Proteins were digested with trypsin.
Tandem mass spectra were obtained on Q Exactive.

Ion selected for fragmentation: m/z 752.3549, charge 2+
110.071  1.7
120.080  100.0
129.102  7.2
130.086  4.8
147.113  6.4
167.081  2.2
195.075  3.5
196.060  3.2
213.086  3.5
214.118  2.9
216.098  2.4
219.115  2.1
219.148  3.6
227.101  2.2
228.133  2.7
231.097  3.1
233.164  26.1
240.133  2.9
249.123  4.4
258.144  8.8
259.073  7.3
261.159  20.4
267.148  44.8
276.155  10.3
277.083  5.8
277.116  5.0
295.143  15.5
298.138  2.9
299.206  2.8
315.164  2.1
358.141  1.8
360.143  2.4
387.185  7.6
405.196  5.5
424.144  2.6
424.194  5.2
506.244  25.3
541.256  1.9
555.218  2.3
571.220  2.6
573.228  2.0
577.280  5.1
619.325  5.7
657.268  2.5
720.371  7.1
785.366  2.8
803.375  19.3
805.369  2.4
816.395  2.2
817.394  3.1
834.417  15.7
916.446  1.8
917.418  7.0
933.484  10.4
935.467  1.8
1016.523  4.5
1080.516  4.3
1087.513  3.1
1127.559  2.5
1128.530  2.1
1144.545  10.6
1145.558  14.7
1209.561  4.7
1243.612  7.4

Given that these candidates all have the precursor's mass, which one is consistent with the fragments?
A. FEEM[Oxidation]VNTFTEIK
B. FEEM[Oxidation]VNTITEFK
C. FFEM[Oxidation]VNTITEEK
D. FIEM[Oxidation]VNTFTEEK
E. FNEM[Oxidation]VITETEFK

Result: C, FFEM[Oxidation]VNTITEEK. Match counts for b and y ions: 2 for A, 2 for B, 12 for C, 5 for D and 1 for E.

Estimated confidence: very high
Annotation: immonium F = 120.080, y(1)-H2O = 129.102, y(1)-NH3 = 130.086, y(1) = 147.113, int TE-H2O = 213.086, int VN = 214.118, int NT = 216.098, int TE = 231.097, int FE-CO = 249.123, y(2)-H2O = 258.144, int EM[Oxidation]-H2O = 259.073, a(2) = 267.148, y(2) = 276.155, int EM[Oxidation] = 277.083, int FE = 277.116, b(2) = 295.143, int VNT = 315.164, y(3)-H2O = 387.185, y(3) = 405.196, y(4) = 506.244, b(4) = 571.220, y(5) = 619.325, y(6) = 720.371, y(7)-NH3 = 817.394, y(7) = 834.417, y(8) = 933.484, y(9)-CH4SO = 1016.523, y(9) = 1080.516, y(10)-CH4SO = 1145.558, y(10) = 1209.561